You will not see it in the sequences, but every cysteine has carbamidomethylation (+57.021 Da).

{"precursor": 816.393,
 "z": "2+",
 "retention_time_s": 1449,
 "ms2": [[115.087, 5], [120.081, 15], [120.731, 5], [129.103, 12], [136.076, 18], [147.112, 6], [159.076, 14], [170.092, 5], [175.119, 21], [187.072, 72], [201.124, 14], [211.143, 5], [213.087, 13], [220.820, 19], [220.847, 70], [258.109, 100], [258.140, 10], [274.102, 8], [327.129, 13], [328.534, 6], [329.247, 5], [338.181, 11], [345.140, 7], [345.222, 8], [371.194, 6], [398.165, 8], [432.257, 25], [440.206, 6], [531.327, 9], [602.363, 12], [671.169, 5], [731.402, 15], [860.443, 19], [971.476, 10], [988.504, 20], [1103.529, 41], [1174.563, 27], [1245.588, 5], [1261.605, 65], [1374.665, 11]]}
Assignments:
159.076 → a_2+
175.119 → y_1+
187.072 → b_2+
201.124 → internal LS
258.109 → b_3+
274.102 → internal SAD
345.222 → y_3+
371.194 → b_4+
432.257 → y_4+
440.206 → b_5-H2O+
531.327 → y_5+
602.363 → y_6+
731.402 → y_7+
860.443 → y_8+
971.476 → y_9-NH3+
988.504 → y_9+
1103.529 → y_10+
1174.563 → y_11+
1261.605 → y_12+
1374.665 → y_13+
Best hit: DAALSADQEEAVSGLR (highly likely)
Modified residues: none
Molecular formula: C66H110N20O28
Monoisotopic mass: 1630.7798 Da
Intensity explained: 67%
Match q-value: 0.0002
Protein match: Uncharacterized protein (TGRH88_064090, A0A7J6JWB3)
Organism: Toxoplasma gondii
Observed mass: 1630.771 Da
Stretches of unproven order: D1-A2, G14-L15

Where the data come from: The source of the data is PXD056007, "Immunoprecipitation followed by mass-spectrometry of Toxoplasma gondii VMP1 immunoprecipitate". This one is from Toxoplasma gondii RH. Experimental condition: strain: RH TIR1; material: tachyzoites grown in human foreskin fibroblasts; genotype: VMP1 auxin-inducible degron, HA-tagged; treatment: no auxin (IAA); time: 48 h post-infection; extract: anti-HA immunoprecipitate. Enzyme used for proteolysis: trypsin. Fragmentation was carried out by HCD, with Q Exactive HF as the instrument.